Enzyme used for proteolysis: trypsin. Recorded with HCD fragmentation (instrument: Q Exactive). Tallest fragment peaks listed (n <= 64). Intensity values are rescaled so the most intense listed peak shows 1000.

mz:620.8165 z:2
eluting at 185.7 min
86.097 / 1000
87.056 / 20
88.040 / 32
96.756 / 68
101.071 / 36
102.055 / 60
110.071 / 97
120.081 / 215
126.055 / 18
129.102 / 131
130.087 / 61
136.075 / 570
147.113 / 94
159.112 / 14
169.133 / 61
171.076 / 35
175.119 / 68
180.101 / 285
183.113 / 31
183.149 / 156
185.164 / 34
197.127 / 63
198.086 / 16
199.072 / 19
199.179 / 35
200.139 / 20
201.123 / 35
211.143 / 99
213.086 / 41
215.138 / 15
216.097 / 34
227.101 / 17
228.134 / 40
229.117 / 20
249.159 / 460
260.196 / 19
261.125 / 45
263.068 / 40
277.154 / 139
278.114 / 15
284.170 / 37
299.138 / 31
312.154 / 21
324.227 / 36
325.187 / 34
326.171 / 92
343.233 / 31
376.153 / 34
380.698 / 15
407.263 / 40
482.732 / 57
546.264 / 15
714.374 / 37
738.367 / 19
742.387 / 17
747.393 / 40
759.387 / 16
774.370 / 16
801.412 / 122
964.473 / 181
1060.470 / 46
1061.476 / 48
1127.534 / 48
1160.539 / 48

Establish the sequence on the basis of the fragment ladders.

From precursor m/z 620.8165 and charge 2+, the neutral mass comes to 1239.618 Da.

y series, read from the C-terminus, starting from water plus a proton (19.018):
y1 147.113: +128.095 = K
y2 260.196: +113.083 = L/I
y3 407.263: +147.067 = F
y? 714.374: +307.111 = a mass that would fit C(+57.02) + F
y? 801.412: +87.038 = S
y? 964.473: +163.061 = Y
y? 1127.534: +163.061 = Y
From the last y ion to the whole peptide (MH+): 113.09 = L/I

Result: LYYS[307.111 Da]FLK, incomplete where a mass is shown. Read L as L or I.

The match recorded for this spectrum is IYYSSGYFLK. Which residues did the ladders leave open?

The gap of 307.111 is SGY, calculated 307.117.
The whole peptide comes to 1239.618 Da, against 1239.618 measured.

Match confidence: 99%
Ions assigned:
86.097: L/I immonium
120.081: F immonium
129.102: y1-H2O
130.087: y1-NH3
136.075: Y immonium
147.113: y1
249.159: a2
260.196: y2
277.154: b2
407.263: y3
714.374: y6
801.412: y7
964.473: y8
1127.534: y9